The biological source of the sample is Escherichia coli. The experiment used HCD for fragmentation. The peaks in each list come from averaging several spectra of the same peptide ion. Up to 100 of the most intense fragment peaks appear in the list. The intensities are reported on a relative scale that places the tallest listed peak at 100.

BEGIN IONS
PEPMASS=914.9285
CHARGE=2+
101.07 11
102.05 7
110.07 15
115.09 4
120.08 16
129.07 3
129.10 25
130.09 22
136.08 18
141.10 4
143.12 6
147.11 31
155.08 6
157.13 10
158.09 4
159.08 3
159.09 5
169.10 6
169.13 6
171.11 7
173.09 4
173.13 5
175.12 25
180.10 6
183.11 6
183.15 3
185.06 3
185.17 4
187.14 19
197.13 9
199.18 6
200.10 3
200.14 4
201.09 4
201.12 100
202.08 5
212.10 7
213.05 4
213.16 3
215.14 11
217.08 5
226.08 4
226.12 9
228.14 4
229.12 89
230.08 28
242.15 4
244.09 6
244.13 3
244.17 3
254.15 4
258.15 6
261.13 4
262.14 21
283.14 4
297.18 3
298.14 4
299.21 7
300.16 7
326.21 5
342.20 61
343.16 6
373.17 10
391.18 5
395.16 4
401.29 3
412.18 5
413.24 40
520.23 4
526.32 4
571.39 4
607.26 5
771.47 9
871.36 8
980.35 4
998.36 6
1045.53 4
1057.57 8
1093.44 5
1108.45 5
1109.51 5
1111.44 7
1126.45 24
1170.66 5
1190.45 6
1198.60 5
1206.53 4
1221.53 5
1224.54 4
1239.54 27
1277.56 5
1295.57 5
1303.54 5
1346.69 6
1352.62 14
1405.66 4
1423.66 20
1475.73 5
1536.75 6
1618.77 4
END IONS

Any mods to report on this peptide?
Yes, namely oxidation on M8 and a sodium ion in place of a proton on E10.

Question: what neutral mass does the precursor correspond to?
1827.842 Da, i.e. (m/z − 1.00728) × 2.

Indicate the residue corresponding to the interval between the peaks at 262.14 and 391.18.
The match is glutamate (E): gap 129.04, residue mass 129.04.

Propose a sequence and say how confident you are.
DIIAILGM(+15.99)DELSEEDK, carrying a sodium ion in place of a proton (+21.982 Da) at an undetermined site (confident)

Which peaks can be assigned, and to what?
102.05	imm E
129.10	y1-H2O
130.09	y1-NH3
143.12	internal LG-CO
147.11	y1
171.11	internal LG
201.12	a2
217.08	internal SE
229.12	b2
244.13	y2-H2O
262.14	y2
342.20	b3
373.17	y3-H2O
391.18	y3
413.24	b4
520.23	y4
526.32	b5
607.26	y5
871.36	y7
1045.53	b10-CH4SO
1109.51	b10
1126.45	y10-CH4SO
1190.45	y10
1239.54	y11-CH4SO
1303.54	y11
1352.62	y12-CH4SO
1423.66	y13-CH4SO
1536.75	y14-CH4SO
1618.77	b15-CH4SO

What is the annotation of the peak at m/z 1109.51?
m/z 1109.51 is assigned as b10, that is, the first 10 residues (DIIAILGMDE), charge 1+.

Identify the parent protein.
ATP synthase subunit beta (atpD, P0ABB4), residues 373 to 388.

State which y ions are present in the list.
y1, y2, y3, y4, y5, y7, y10 and y11.

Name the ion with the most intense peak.
m/z 201.12 = a2; the first 2 residues (DI), charge 1+, minus CO.